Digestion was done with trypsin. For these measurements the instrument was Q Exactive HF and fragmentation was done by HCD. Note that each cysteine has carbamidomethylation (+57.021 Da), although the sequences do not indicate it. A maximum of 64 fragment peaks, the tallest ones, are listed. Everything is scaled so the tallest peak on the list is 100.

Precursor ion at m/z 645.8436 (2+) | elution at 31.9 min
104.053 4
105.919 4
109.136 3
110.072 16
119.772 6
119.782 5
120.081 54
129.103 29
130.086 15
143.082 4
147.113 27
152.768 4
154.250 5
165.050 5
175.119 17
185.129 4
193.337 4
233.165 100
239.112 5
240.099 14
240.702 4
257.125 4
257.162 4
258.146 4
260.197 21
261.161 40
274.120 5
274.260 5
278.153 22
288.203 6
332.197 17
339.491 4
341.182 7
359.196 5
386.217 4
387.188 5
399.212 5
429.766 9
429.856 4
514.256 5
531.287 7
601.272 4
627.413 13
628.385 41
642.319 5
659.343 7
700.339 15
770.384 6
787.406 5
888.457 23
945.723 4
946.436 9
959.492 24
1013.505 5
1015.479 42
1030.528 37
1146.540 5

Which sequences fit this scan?
  FIAATQQQQQK (confidence 0.99)

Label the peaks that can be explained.
  233.165 a2
  120.081 imm F
  261.161 b2
  1030.528 y9
  129.103 y1-H2O
  147.113 y1
  959.492 y8
  888.457 b8
  332.197 b3
  130.086 y1-NH3
  659.343 y5
  531.287 y4
  770.384 y6-NH3
  1013.505 y9-NH3
  642.319 y5-NH3
  787.406 y6
  258.146 y2-NH3
  185.129 IA internal
  257.162 y2-H2O
  143.082 AA internal
  257.125 QQ internal

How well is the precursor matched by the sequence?
-0.1 ppm, based on a calculated m/z of 645.8437.

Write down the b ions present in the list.
b2, b3 and b8.

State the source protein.
Zormin, isoform J (zormin, M9PBJ1), residues 3092 to 3102; the same sequence is also encoded elsewhere (other genes: 1).

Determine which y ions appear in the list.
y1, y4, y5, y6, y8 and y9.